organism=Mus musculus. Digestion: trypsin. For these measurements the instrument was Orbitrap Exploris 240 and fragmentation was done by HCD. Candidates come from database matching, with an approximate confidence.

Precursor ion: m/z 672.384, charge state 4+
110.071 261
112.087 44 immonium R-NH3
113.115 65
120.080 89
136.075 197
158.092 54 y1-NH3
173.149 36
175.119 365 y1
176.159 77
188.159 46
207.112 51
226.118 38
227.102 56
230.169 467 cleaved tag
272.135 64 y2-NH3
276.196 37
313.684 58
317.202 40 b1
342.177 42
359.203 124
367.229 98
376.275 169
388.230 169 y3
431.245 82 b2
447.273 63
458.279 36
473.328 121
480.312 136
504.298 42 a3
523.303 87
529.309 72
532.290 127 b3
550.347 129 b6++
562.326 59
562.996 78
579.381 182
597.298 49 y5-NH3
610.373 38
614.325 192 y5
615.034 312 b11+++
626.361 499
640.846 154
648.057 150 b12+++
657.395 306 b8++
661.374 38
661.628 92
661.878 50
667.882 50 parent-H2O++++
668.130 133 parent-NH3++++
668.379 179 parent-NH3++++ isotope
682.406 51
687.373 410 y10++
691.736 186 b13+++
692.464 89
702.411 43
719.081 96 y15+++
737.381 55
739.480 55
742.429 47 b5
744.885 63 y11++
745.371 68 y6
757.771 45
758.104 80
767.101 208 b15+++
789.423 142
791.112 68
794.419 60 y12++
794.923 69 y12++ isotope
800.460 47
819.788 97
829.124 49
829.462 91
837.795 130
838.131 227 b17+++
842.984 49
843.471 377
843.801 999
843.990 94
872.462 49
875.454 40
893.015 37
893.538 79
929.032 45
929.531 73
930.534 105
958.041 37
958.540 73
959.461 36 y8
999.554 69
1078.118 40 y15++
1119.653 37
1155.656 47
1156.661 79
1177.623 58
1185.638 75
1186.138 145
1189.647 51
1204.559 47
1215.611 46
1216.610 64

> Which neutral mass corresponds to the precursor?
Subtract 1.00728 from the m/z and multiply the result by 4: 2685.507 Da.

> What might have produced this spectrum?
{"(tmt)-SNTPIK(tmt)VDGK(tmt)DVMPEVNR": "99%"}

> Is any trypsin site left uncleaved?
2, after K6 and K10.